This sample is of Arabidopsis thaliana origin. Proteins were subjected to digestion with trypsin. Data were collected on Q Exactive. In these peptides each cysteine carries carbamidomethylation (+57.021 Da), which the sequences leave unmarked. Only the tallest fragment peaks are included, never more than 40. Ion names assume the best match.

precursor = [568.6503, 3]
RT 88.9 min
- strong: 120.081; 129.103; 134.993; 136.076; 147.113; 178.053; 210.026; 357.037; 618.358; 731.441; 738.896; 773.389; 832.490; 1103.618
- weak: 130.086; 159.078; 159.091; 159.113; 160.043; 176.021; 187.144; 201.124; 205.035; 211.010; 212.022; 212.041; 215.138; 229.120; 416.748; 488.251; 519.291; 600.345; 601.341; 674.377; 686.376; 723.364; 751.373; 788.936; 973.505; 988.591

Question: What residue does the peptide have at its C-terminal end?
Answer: K = lysine.

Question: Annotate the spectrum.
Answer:
147.113 y1
519.291 y4
618.358 y5
731.441 y6
832.490 y7
416.748 y7^2
988.591 y9
1103.618 y10
674.377 y12^2
738.896 y13^2
488.251 b4
601.341 b5
773.389 b7
973.505 b9
129.103 y1-H2O
130.086 y1-NH3
600.345 y5-H2O

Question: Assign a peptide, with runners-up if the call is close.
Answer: KVEMLDGVTIVRSEK
Confidence in the match: near certain, 99%

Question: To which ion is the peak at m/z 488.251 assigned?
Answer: The peak at m/z 488.251 comes from b4, that is, the first 4 residues (KVEM), charge 1+.

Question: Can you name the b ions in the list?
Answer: b4, b5, b7 and b9.

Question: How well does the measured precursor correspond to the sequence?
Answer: With a calculated m/z of 568.6502, the error comes to +0.2 ppm.

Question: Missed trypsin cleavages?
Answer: Missed after K1 and R12; count 2.